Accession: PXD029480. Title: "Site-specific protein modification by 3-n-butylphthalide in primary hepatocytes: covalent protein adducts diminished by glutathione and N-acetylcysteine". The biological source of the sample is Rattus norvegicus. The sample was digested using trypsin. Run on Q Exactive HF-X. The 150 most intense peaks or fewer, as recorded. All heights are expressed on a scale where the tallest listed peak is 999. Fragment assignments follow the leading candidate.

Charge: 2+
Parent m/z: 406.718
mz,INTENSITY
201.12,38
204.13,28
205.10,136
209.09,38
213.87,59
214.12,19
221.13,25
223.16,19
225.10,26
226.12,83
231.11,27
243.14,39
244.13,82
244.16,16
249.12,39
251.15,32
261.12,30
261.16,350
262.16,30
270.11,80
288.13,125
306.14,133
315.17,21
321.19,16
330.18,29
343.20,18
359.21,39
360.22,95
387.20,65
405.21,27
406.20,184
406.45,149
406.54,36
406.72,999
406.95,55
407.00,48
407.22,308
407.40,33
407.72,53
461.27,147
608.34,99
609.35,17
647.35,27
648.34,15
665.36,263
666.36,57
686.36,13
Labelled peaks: 261.16 y2 +NK, 360.22 y3 +V, 461.27 y4 +T, 608.34 y5 +F, 665.36 y6 +G, 205.10 b2 +FG, 244.13 y2-NH3, 343.20 y3-NH3, 647.35 y6-H2O, 648.34 y6-NH3, 406.72 parent²⁺, 214.12 int VN, 405.21 int GFTV, 407.22 parent²⁺+i, 407.72 parent²⁺+2i, 666.36 y6+i
Putative peptide: FGFTVNK
Estimated probability: 99%
Elemental formula: C39H57N9O10 | Theoretical neutral mass: 811.4228 Da | Share of listed intensity explained: 63% | Bonds covered: 5 of 6 | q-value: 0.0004 | Source protein: Sarcosine dehydrogenase, mitochondrial (Sardh, Q64380) | Protein positions: 858-864 | Termini: one end was not made by the enzyme